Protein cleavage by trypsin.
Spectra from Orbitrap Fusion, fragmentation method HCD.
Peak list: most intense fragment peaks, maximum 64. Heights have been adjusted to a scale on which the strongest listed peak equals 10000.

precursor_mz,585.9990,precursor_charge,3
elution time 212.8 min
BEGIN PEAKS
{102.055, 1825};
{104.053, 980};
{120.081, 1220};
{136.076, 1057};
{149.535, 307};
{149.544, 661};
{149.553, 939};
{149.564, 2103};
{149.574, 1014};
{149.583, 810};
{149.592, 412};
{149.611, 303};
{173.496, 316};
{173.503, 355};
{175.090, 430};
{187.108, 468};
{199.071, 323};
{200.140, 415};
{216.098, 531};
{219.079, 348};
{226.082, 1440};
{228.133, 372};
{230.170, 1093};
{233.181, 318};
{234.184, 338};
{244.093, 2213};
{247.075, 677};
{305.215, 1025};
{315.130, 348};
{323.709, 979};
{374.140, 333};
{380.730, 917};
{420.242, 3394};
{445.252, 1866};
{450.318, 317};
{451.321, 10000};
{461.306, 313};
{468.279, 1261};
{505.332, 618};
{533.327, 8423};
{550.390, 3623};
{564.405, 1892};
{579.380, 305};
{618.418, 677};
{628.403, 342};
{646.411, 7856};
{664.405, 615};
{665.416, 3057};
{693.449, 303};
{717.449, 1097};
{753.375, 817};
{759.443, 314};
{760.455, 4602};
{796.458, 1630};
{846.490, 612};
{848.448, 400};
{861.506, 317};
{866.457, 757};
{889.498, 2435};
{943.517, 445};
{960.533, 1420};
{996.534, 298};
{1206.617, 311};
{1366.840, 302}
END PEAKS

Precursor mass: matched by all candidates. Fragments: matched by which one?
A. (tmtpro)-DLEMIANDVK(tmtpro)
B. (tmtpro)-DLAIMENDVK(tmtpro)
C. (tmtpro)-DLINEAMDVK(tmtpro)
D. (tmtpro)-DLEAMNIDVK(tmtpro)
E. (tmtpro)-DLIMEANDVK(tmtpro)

(tmtpro)-DLINEAMDVK(tmtpro), labeled C. Compare the matched b and y ions: 6 for A, 7 for B, 11 for C, 6 for D and 7 for E.

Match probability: 99%
Fragment ions: 451.321: y_1, 550.390: y_2, 665.416: y_3, 796.458: y_4, 996.534: y_6, 420.242: b_1, 533.327: b_2, 646.411: b_3, 760.455: b_4, 889.498: b_5, 960.533: b_6, 628.403: b_3-H2O, 943.517: b_6-NH3, 505.332: a_2, 618.418: a_3, 861.506: a_5, 200.140: internal-IN-CO, 216.098: internal-NE-CO, 219.079: internal-MD-CO, 226.082: internal-NE-H2O, 228.133: internal-IN, 244.093: internal-NE, 247.075: internal-MD, 315.130: internal-NEA, 102.055: imm E, 104.053: imm M, 305.215: cleaved tag